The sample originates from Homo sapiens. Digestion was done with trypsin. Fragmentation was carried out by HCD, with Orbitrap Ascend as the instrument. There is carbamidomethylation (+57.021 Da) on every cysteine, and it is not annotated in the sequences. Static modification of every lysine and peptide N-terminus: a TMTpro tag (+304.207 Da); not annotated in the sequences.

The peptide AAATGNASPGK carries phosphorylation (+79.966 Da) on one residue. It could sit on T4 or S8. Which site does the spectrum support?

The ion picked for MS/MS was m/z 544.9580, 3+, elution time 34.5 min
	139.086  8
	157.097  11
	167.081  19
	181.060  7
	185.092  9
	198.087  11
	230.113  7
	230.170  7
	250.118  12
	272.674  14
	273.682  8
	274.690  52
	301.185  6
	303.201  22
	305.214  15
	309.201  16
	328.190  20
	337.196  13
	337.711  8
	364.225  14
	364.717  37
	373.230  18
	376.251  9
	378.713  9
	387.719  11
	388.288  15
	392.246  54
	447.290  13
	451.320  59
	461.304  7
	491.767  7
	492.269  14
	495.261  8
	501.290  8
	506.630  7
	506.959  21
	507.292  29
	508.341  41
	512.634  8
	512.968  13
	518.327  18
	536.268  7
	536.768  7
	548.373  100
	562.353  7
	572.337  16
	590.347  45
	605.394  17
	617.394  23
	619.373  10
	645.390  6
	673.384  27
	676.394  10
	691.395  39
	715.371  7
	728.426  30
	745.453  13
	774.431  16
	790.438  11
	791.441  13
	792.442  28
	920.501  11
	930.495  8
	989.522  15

The ion evidence from b4 at 619.373, b5 at 676.394 and b6 at 790.438 matches a modified S8 and not a modification on T4. The peptide is AAATGNAS(+79.97)PGK, with the modification on S8.

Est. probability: 99%
Annotated peaks:
451.32 → y1
508.34 → y2
605.39 → y3
303.20 → y3(2+)
376.25 → b1
447.29 → b2
518.33 → b3
619.37 → b4
676.39 → b5
790.44 → b6
337.71 → y4-H3PO4(2+)
745.45 → y5-H3PO4
373.23 → y5-H3PO4(2+)
930.50 → b8-H3PO4
230.11 → internal ATG
305.21 → intact tag